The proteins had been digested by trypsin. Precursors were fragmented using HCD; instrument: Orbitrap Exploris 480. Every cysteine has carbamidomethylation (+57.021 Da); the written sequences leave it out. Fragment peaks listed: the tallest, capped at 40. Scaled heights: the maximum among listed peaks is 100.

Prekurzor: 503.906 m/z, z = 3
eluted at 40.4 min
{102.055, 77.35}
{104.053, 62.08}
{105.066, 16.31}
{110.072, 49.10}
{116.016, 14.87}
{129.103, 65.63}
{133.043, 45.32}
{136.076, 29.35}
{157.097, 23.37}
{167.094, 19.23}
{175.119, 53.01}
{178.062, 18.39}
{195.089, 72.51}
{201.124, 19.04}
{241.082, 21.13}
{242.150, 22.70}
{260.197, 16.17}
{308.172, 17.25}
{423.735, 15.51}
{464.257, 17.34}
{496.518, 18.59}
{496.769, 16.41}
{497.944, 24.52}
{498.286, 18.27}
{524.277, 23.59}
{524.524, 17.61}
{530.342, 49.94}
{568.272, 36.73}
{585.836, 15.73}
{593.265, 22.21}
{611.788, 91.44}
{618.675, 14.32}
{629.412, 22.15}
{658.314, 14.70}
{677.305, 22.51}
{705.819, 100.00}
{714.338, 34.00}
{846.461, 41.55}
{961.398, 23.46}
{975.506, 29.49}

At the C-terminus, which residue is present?
R = arginine.

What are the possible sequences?
1. VGMSCEGCVGAVKR (0.99)

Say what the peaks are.
102.06 = immonium E, 104.05 = immonium M, 129.10 = a2, 133.04 = immonium C(cam), 157.10 = b2, 175.12 = y1, 423.74 = y8²⁺, 530.34 = y5, 568.27 = y10²⁺, 611.79 = y11²⁺, 629.41 = y6, 677.31 = y12²⁺, 705.82 = y13²⁺, 846.46 = y8, 975.51 = y9

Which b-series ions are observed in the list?
b2.

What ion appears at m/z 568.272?
The signal at m/z 568.272 corresponds to y10²⁺, namely the last 10 residues (CEGCVGAVKR), charge 2+.